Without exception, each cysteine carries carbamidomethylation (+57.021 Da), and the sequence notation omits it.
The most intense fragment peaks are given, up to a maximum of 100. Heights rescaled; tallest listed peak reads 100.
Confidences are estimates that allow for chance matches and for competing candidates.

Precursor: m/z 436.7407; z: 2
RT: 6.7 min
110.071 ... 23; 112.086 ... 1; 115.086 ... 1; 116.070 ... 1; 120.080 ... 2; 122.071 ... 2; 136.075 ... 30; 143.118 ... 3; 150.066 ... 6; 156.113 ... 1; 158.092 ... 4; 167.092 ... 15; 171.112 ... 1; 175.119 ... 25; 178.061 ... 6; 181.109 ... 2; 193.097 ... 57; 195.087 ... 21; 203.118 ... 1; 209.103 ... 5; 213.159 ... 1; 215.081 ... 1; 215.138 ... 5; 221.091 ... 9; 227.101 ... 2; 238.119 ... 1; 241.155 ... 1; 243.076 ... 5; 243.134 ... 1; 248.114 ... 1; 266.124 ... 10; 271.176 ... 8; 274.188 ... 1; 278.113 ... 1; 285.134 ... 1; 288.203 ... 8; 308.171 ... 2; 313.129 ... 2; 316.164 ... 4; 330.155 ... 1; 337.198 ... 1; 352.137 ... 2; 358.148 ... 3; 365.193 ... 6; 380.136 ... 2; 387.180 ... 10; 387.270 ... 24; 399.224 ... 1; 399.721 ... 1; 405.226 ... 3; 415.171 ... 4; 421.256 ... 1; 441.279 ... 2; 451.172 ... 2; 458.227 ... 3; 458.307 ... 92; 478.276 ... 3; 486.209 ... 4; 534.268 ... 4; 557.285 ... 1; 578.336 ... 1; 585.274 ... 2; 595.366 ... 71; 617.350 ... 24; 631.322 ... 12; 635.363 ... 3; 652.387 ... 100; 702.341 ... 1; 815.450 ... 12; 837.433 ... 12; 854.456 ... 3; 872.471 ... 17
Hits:
#1 GHYVAGLR, 80%
#2 HGQVYLR, 10%
Identified fragments for the leading candidate: {"110.071": "imm(H)", "112.086": "imm(R-NH3)", "136.075": "imm(Y)", "158.092": "y1-NH3", "167.092": "a2", "175.119": "y1", "195.087": "b2", "271.176": "y2-NH3", "288.203": "y2", "330.155": "a3", "358.148": "b3", "557.285": "a6", "585.274": "b6", "815.450": "y7", "872.471": "precursor"}

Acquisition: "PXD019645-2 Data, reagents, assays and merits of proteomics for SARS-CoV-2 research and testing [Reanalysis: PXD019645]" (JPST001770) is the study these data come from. The enzyme used for digestion was trypsin. The instrument used was Orbitrap Fusion Lumos.